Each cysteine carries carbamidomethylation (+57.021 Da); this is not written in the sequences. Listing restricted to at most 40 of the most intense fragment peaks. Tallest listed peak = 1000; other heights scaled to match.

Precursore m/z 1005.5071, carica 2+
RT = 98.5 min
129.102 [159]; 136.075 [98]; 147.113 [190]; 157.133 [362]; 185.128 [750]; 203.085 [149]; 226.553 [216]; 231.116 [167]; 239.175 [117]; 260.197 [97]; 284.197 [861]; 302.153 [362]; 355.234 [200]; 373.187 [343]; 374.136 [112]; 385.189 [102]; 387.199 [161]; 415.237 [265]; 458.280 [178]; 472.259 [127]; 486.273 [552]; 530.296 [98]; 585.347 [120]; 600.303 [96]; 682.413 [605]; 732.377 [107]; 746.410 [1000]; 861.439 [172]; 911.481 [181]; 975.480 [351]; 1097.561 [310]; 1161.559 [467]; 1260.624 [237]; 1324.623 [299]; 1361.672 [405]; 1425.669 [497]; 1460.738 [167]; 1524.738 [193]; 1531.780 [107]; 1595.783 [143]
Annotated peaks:
- 147.113: y1 +K
- 260.197: y2 +L
- 746.410: y6
- 861.439: y7 +D
- 975.480: y8 +N
- 1161.559: y9 +W
- 1324.623: y10 +Y
- 1425.669: y11 +T
- 1524.738: y12 +V
- 1595.783: y13 +A
- 185.128: b2 +AI
- 284.197: b3 +V
- 415.237: b4 +M
- 486.273: b5 +A
- 585.347: b6 +V
- 129.102: y1-H2O
- 682.413: y6-CH4SO
- 911.481: y8-CH4SO
- 1097.561: y9-CH4SO
- 1260.624: y10-CH4SO
- 1361.672: y11-CH4SO
- 1460.738: y12-CH4SO
- 1531.780: y13-CH4SO
- 157.133: a2
- 458.280: a5
- 203.085: internal MA
- 231.116: internal VM
- 302.153: internal VMA
- 374.136: internal PEM[Oxidation]
- 600.303: internal PEM[Oxidation]LL
- 136.075: immonium Y
Rank 1: AIVMAVTYWNDPEM[Oxidation]LLK - 99%
PTMs: oxidation on M14
Formula: C92H144N20O26S2
Backbone bonds with an ion: 12 of 16
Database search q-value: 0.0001
Source protein: Pyridoxal 5'-phosphate synthase subunit PdxS (pdxS, H9UEX8)
Observed mass: 2009.000 Da

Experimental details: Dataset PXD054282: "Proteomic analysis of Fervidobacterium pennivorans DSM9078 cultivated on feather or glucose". In terms of species, the sample is from Fervidobacterium pennivorans DSM 9078. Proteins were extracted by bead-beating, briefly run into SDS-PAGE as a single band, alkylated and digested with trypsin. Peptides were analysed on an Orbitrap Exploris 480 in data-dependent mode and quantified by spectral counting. The proteins underwent trypsin digestion. Spectra from Orbitrap Exploris 480.